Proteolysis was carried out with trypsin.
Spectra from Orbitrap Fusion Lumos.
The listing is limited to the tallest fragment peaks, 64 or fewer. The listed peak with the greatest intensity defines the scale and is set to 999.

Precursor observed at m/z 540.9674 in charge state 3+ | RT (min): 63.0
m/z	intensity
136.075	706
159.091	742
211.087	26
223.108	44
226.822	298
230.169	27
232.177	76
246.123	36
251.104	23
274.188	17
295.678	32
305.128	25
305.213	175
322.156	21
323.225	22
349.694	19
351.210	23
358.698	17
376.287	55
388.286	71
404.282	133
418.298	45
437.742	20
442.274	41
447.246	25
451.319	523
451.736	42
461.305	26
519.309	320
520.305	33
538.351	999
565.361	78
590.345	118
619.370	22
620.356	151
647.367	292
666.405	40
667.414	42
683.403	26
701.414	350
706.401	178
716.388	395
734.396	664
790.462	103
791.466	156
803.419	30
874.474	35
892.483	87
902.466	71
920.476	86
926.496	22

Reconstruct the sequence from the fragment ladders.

With a charge of 3+, the precursor at m/z 540.9674 amounts to 1619.880 Da as a neutral molecule.

y-ion series, C-terminus onward, starting at 19.018 (water plus a proton):
y1 451.319: +432.301 = K(+304.21)
y2 538.351: +87.032 = S
y3 701.414: +163.063 = Y
Going from the last y ion to the whole peptide (MH+): 919.47 = residues not identified by this step

The b series goes from the N-terminus, and its starting value is a proton (1.007):
b1 404.282: +403.275 = V with the terminal +304.21
b2 519.309: +115.027 = D
b3 590.345: +71.036 = A
b4 647.367: +57.022 = G
b5 734.396: +87.029 = S
b6 920.476: +186.080 = W
Remainder from the last b ion to MH+ minus water: 682.40 = residues not identified by this step

The matching peptide is [TMTpro]-VDAGSWYSK[TMTpro]; 1619.880 Da is its calculated mass.

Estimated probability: 0.99
Assignments: imm Y 136.075; imm W 159.091; internal YS-CO 223.108; internal YS 251.104; tag ion 305.213; y3++ 351.210; a1 376.287; b1 404.282; y1 451.319; b2 519.309; y2 538.351; b3 590.345; a4 619.370; b4 647.367; y3-H2O 683.403; y3 701.414; a5 706.401; b5-H2O 716.388; b5 734.396; a6 892.483; b6-H2O 902.466; b6 920.476